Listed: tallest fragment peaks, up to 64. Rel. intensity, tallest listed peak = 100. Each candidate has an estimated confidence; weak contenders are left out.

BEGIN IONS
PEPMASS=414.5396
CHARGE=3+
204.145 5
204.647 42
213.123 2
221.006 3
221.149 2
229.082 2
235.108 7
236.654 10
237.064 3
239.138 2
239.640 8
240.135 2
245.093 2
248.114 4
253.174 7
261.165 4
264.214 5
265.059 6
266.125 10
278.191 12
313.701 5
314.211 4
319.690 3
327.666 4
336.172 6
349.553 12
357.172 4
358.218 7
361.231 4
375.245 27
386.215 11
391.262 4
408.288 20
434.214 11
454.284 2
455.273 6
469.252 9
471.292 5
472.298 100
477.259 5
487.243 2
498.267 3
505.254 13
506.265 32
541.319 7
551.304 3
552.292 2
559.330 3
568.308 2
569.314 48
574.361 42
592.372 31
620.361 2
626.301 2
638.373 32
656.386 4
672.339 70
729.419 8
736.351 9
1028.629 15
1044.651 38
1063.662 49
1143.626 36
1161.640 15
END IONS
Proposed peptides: {"R(+6.02)R(+6.02)T(+79.97)PS(+79.97)PPPR(+6.02)": "99%"}
Elemental formula: C27[13C]18H80N18O18P2
Monoisotopic mass: 1240.5977 Da
Explained intensity: 47%
Cleavages seen: 4 of 8
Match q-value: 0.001
Protein: Serine/arginine repetitive matrix protein 1 (SRRM1, Q8IYB3)
Protein positions: 579-587
Organism: Homo sapiens
Observed mass: 1240.597 Da
Residues the ladder does not order: R1-T3, P4-S5, P8-R9
What each peak is: b3-H3PO4++ at 204.647, y4++ at 236.654, internal-PS(+79.97)-CO at 237.064, b4-H3PO4++ at 253.174, y2-NH3 at 261.165, internal-PS(+79.97) at 265.059, y2 at 278.191, y6-H3PO4++ at 319.690, y3-NH3 at 358.218, y3 at 375.245, b3-H3PO4 at 408.288, y4-NH3 at 455.273, y4 at 472.298, b3 at 506.265, y5-H3PO4 at 541.319, y6-H3PO4 at 638.373, b5-H3PO4 at 672.339, y6 at 736.351

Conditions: Biological source: Homo sapiens. Proteins were subjected to digestion with trypsin. Acquisition was done on Q Exactive HF-X. Fragment m/z values are singly charged equivalents where a charge could be assigned, and as recorded otherwise.